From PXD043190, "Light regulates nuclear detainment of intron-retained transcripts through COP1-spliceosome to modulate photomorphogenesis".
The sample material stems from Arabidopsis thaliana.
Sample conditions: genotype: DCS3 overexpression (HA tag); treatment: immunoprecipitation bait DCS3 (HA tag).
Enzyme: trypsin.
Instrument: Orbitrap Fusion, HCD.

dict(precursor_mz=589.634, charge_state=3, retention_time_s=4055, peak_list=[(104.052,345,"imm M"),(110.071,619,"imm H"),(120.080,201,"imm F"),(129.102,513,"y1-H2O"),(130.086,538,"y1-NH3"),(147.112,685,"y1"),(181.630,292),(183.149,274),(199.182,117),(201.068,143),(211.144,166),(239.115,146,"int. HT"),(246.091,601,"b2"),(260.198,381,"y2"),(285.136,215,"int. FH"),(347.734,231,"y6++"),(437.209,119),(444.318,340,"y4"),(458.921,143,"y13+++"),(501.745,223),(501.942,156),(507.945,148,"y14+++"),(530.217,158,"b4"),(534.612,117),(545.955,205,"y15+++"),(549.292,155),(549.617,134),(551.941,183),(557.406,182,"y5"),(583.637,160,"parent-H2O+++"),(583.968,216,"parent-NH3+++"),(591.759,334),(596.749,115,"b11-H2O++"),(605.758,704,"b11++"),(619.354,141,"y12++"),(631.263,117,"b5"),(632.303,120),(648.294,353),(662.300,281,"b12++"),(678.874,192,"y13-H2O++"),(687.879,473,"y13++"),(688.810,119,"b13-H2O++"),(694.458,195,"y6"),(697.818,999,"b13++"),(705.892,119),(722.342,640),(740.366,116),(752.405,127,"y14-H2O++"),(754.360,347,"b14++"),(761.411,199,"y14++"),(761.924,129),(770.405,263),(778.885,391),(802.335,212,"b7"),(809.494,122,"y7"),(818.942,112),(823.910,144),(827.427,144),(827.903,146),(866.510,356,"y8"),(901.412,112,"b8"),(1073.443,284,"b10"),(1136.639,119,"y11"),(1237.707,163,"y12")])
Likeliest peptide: MNFHTGNVGDHIALLK, good
PTMs: none; Backbone bonds with an ion: 14 of 15; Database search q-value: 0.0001; Measured neutral mass: 1765.880 Da; Stretches of unproven order: G6-N7